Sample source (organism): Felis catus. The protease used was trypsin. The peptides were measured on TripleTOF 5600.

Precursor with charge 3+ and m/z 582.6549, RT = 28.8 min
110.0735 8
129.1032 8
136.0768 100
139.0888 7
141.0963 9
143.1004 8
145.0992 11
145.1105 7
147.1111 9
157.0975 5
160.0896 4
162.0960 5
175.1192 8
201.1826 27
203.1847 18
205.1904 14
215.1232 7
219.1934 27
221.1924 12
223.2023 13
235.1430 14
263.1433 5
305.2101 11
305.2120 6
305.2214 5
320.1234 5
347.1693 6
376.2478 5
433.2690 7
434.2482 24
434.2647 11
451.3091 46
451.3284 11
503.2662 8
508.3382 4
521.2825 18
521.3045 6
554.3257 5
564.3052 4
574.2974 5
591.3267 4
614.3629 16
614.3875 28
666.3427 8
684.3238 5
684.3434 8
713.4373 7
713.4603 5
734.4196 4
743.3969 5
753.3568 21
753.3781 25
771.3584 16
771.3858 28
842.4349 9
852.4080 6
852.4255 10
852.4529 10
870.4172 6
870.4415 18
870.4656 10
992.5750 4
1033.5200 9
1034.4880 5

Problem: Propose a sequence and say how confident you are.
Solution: (+304.21)-ESYSVYVYK(+304.21)
Estimated confidence: almost certain, 99%

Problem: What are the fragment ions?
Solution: 136.0768 is immonium Y; 614.3875 is y2; 771.3858 is b4; 753.3781 is b4-H2O; 434.2482 is b1; 870.4415 is b5; 521.2825 is b2; 852.4529 is b5-H2O; 1033.5200 is b6; 666.3427 is b3-H2O; 684.3434 is b3; 305.2120 is intact tag; 713.4603 is y3

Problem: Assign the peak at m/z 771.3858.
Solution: The annotation at m/z 771.3858 is b4, which stands for the first 4 residues (ESYS), charge 1+.

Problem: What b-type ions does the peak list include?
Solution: b1, b2, b3, b4, b5 and b6.

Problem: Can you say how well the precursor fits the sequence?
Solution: Theoretical m/z = 582.6572, thus error = -3.9 ppm.